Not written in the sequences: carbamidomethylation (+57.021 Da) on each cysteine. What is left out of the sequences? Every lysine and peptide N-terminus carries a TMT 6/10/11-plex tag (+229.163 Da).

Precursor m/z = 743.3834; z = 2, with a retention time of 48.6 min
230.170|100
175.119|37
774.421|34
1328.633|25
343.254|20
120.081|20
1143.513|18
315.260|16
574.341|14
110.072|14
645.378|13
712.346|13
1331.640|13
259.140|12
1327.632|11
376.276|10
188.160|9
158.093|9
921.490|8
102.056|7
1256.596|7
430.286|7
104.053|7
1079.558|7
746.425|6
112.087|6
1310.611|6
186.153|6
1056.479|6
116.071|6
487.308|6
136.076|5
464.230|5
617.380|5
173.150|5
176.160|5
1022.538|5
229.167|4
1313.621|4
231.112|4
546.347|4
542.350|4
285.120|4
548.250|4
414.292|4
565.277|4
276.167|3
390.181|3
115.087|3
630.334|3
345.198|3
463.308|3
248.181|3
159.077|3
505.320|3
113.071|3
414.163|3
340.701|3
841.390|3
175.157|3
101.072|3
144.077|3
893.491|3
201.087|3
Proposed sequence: LSGSAEFTGMTR
How sure: confident, 99%
Other possibilities: -
Modifications: only the fixed ones; Formula: C60[13C]4H105N16[15N]O21S; Calculated mass: 1484.7496 Da; Intensity explained: 69%; Bonds covered: 11 of 11; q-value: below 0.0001; Protein match: Probable leucine--tRNA ligase, mitochondrial (Lars2, Q8VDC0); Location: 407-418; Stretches of unproven order: none
What each peak is:
230.170	cleaved tag
175.119	y(1)
774.421	b(6)
343.254	b(1)
120.081	immonium F
1143.513	y(11)
315.260	a(1)
574.341	b(4)
645.378	b(5)
712.346	y(6)
259.140	y(2)-NH3
158.093	y(1)-NH3
921.490	b(7)
102.056	immonium E
430.286	b(2)
104.053	immonium M
1079.558	b(9)
746.425	a(6)
112.087	immonium R-NH3
1056.479	y(10)
487.308	b(3)
464.230	y(4)
617.380	a(5)
1022.538	b(8)
546.347	a(4)
548.250	y(5)-NH3
565.277	y(5)
276.167	y(2)
390.181	y(3)-NH3
159.077	int SA
841.390	y(7)
893.491	a(7)
201.087	int AE

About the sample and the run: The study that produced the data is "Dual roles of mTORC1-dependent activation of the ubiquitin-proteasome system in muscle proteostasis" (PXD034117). The sample was obtained from Mus musculus. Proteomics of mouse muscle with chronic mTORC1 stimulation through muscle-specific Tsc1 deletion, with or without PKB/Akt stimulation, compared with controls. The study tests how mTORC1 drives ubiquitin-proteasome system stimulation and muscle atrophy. Conditions of this sample: material: skeletal muscle. Protease: trypsin. Acquired on Q Exactive HF.